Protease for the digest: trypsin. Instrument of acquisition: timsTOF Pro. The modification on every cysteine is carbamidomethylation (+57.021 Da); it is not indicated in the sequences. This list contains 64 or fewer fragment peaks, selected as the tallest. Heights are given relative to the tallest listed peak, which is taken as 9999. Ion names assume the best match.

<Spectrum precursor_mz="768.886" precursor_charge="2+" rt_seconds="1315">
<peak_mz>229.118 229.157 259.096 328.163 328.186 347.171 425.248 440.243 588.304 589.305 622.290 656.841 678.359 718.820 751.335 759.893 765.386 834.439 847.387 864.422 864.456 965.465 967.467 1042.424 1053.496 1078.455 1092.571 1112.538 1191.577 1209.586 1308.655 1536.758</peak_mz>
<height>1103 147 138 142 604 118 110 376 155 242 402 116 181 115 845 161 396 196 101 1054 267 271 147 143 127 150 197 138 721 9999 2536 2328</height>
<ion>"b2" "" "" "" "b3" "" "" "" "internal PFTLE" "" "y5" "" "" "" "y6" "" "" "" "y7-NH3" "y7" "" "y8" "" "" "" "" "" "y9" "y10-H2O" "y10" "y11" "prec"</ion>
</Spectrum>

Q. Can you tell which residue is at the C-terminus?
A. Arginine (R).

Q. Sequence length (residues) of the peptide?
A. 13 residues.

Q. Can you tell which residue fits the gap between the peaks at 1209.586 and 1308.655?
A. For a gap of 99.069, the match is valine (V), with residue mass 99.068.

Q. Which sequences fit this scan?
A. VEVPFTLEFQGDR 0.99
Likely interfering peptide: NGAGFDIVSGGELFR, 2+, precursor 769.88. Ions: y6 678.359, y7 765.386, y8 864.456, y10 1092.571